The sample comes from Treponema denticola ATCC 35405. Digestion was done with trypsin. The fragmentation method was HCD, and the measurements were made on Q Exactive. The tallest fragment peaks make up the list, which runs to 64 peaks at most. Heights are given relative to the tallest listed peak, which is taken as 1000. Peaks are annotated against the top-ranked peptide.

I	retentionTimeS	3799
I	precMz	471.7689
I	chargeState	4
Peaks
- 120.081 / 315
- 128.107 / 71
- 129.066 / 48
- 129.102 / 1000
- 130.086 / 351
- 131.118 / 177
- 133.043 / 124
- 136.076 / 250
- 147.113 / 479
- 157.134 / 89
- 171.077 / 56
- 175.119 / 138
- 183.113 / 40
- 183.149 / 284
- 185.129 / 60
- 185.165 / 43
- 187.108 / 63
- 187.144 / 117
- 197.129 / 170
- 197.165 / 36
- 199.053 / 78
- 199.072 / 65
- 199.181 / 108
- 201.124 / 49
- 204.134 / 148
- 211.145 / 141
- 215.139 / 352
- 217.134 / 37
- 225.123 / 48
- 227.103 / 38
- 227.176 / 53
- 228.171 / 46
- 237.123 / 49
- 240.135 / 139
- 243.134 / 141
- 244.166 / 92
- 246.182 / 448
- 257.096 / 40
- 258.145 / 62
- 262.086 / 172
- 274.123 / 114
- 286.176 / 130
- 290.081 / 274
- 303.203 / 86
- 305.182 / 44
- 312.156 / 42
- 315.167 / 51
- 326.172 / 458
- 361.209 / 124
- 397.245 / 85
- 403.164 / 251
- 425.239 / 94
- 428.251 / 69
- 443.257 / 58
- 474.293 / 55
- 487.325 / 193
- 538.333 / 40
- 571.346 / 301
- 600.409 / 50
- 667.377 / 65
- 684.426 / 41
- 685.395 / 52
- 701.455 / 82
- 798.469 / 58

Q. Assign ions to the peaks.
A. {"y1 +K": 147.113, "y2 +V": 246.182, "y3 +D": 361.209, "y4 +I": 474.293, "y5 +P": 571.346, "y5++": 286.176, "y6 +L": 684.426, "b2 +LC[Carbamidomethyl]": 274.123, "b3 +E": 403.164, "y1-H2O": 129.102, "y1-NH3": 130.086, "y2-H2O": 228.171, "internal EKG": 315.167, "internal PID": 326.172, "internal PIDV": 425.239, "internal LEKG": 428.251, "imm. C(cam)": 133.043}

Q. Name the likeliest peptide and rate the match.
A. LC[Carbamidomethyl]ELLEKGEKLPIDVK
Reliability: firm, 99%

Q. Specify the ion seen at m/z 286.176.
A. Assignment for m/z 286.176: y5++, i.e. the last 5 residues (PIDVK), charge 2+.